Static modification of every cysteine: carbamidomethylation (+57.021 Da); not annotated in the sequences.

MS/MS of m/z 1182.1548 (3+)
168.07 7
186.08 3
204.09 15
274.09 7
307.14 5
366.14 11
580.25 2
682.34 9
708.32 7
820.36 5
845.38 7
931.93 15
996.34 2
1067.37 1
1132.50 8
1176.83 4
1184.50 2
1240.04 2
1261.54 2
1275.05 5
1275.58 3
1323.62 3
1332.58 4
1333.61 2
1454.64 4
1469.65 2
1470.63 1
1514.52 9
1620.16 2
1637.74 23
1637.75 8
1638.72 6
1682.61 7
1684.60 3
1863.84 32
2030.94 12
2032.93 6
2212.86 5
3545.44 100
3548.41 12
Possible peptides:
* GNCFCYGHASECAPAPGAPAHAEGMVHGACICK: highly likely
Formula: C146H218N46O46S6
Calculated mass: 3543.4458 Da
Mass error: -0.9 ppm
Share of listed intensity explained: 32%
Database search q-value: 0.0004
Protein match: Laminin subunit beta-2 (LAMB2, P55268)
Species: Homo sapiens
Observed mass: 3543.443 Da
Fragment ions: y_2 = 307.14 | y_4 = 580.25 | y_6 = 708.32 | y_7 = 845.38 | y_10 = 1132.50 | y_11 = 1261.54 | y_12 = 1332.58 | y_13 = 1469.65 | y_15 = 1637.74 | y_18^2 = 931.93 | y_20 = 2030.94 | y_25^2 = 1275.05 | b_8 = 996.34 | b_9 = 1067.37 | b_13 = 1514.52 | b_15 = 1682.61 | b_21 = 2212.86

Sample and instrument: The analysed material came from Homo sapiens. Recorded for this sample: material: kidney glomeruli (laser-microdissected, FFPE biopsy); clinical group: membranous nephropathy. Peptides were generated by digestion with trypsin. The peptides were measured on Q Exactive.